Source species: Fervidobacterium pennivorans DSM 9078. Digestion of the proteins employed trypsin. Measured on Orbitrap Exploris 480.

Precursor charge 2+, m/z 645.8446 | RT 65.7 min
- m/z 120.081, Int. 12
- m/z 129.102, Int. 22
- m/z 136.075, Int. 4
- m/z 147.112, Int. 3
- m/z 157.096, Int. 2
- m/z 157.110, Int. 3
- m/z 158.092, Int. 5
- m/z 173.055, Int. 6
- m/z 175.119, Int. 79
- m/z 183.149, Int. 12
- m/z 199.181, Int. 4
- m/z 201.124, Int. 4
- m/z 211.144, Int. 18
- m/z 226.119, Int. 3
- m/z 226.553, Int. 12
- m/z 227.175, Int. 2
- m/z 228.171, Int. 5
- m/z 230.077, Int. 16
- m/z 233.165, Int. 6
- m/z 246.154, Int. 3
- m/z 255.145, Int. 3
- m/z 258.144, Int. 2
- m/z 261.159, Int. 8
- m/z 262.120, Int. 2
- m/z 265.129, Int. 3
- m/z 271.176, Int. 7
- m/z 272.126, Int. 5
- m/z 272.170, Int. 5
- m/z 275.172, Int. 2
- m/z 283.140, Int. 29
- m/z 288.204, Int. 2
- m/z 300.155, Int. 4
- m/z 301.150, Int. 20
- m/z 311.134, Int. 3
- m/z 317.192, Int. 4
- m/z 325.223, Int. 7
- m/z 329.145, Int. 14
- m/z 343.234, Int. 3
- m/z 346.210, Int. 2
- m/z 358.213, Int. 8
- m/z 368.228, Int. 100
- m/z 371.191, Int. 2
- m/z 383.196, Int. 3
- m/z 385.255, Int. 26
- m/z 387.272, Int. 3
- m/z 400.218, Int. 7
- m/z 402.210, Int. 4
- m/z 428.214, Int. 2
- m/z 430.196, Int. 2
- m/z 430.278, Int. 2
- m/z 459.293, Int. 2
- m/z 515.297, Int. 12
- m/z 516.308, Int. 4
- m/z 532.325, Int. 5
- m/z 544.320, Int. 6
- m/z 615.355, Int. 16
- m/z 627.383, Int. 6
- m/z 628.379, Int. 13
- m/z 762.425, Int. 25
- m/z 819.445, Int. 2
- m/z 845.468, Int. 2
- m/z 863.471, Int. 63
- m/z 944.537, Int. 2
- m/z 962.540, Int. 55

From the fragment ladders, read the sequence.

The neutral mass calculated from the precursor m/z 645.8446 and charge 2+ is 1289.675 Da.

y ladder (C-terminus first), start = water + proton (19.018):
y1 175.119: +156.101 = R
y2 246.154: +71.035 = A
y3 317.192: +71.038 = A
y4 430.278: +113.086 = L/I
y5 544.320: +114.042 = N
y6 615.355: +71.035 = A
y7 762.425: +147.070 = F
y8 863.471: +101.046 = T
y9 962.540: +99.069 = V
MH+ - last y ion: 328.14 = residues left unassigned

From a start of one proton (1.007), the b ions read from the N-terminal end:
b2 173.055: +172.048 = a mass that would fit D + G
b3 230.077: +57.022 = G
b4 329.145: +99.068 = V
b5 428.214: +99.069 = V

That gives (172.048 Da)GVVTFANLAAR; these steps do not settle the rest. L is written for L/I.

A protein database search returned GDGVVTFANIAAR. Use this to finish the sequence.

172.048 = GD (calculated 172.048)
Whole peptide: calculated 1289.673 Da, measured 1289.675.

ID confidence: near certain, 99%
Marked peaks: 175.12 = y1 | 246.15 = y2 | 317.19 = y3 | 430.28 = y4 | 544.32 = y5 | 615.36 = y6 | 762.43 = y7 | 863.47 = y8 | 962.54 = y9 | 173.06 = b2 | 230.08 = b3 | 329.15 = b4 | 428.21 = b5 | 158.09 = y1-NH3 | 845.47 = y8-H2O | 944.54 = y9-H2O | 311.13 = b4-H2O | 301.15 = a4 | 400.22 = a5 | 129.10 = internal GV-CO | 157.10 = internal GV | 201.12 = internal VT | 272.13 = internal DGV | 371.19 = internal DGVV | 120.08 = imm. F